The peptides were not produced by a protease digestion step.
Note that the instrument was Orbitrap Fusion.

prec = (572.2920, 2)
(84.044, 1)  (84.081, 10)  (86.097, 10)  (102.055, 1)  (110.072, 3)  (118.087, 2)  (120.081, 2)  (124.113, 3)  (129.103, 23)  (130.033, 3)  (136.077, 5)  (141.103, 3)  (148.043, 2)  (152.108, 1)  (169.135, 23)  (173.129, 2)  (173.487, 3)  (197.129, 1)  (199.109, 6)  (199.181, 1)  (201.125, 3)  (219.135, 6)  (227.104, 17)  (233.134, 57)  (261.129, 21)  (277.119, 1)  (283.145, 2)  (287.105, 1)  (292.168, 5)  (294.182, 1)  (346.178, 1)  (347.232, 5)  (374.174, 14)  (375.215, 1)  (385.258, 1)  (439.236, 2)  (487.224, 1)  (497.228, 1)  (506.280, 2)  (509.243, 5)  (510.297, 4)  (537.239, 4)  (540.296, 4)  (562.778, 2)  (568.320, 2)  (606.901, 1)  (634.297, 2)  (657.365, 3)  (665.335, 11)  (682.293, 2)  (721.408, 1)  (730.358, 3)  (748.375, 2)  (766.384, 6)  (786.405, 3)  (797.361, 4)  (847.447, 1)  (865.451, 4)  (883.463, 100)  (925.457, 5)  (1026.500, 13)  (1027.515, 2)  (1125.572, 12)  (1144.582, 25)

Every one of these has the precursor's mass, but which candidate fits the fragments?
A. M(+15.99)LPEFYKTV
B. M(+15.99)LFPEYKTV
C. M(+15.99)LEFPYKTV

A: M(+15.99)LPEFYKTV.

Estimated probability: 99%
Fragment assignments:
* 84.044 = Imm-E-H2O
* 84.081 = Imm-K-NH3
* 86.097 = Imm-L/I
* 102.055 = Imm-E
* 118.087 = y1
* 120.081 = Imm-F
* 136.077 = Imm-Y
* 197.129 = b2-CH4SO
* 199.109 = int(PE-CO)
* 201.125 = y2-H2O
* 219.135 = y2
* 227.104 = int(PE)
* 233.134 = a2
* 261.129 = b2
* 277.119 = int(EF)
* 292.168 = int(YK)
* 294.182 = b3-CH4SO
* 347.232 = y3
* 374.174 = int(PEF)
* 439.236 = int(FYK)
* 487.224 = b4
* 510.297 = y4
* 537.239 = int(PEFY)
* 540.296 = parent-CH4SO^2+
* 634.297 = b5
* 657.365 = y5
* 665.335 = int(PEFYK)
* 766.384 = int(PEFYKT)
* 786.405 = y6
* 797.361 = b6
* 865.451 = y7-H2O
* 883.463 = y7
* 925.457 = b7
* 1026.500 = b8